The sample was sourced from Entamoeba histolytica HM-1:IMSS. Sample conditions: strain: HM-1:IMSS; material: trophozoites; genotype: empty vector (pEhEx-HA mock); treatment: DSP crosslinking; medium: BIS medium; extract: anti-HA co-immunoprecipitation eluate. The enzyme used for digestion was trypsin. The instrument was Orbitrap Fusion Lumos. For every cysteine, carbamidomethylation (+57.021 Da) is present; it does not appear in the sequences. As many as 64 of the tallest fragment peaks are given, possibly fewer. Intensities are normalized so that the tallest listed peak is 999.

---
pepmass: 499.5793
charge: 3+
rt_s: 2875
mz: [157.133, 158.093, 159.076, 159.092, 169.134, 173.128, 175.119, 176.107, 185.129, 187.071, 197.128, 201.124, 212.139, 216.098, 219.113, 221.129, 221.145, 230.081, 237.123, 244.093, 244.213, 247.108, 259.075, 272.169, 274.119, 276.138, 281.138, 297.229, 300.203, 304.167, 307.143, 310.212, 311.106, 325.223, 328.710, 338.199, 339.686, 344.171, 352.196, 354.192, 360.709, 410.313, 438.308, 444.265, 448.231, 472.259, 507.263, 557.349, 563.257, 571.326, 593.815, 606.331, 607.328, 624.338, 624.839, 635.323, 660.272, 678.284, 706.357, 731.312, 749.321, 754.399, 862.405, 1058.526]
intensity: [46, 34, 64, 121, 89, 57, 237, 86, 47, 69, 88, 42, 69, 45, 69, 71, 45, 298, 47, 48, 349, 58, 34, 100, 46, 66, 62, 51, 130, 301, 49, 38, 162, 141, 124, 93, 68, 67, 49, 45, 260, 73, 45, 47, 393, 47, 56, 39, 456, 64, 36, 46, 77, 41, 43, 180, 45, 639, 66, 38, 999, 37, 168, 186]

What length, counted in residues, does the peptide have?
12 residues in total.

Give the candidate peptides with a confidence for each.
{"YM[Oxidation]KPVIADDSWR": "99%"}

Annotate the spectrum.
157.13 IA-CO internal | 158.09 y1-NH3 | 159.08 AD-CO internal | 159.09 immonium W | 169.13 PV-CO internal | 175.12 y1 | 185.13 IA internal | 187.07 AD internal | 197.13 PV internal | 247.11 b2-CH4SO | 274.12 SW internal | 276.14 M[Oxidation]K internal | 310.21 PVI internal | 311.11 b2 | 325.22 KPV internal | 344.17 y2-NH3 | 438.31 KPVI internal | 448.23 y3 | 472.26 b4-CH4SO | 563.26 y4 | 571.33 b5-CH4SO | 593.82 y10++ | 607.33 a5 | 635.32 b5 | 660.27 y5-H2O | 678.28 y5 | 731.31 y6-H2O | 749.32 y6 | 862.41 y7 | 1058.53 y9

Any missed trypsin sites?
Missed cleavages: none.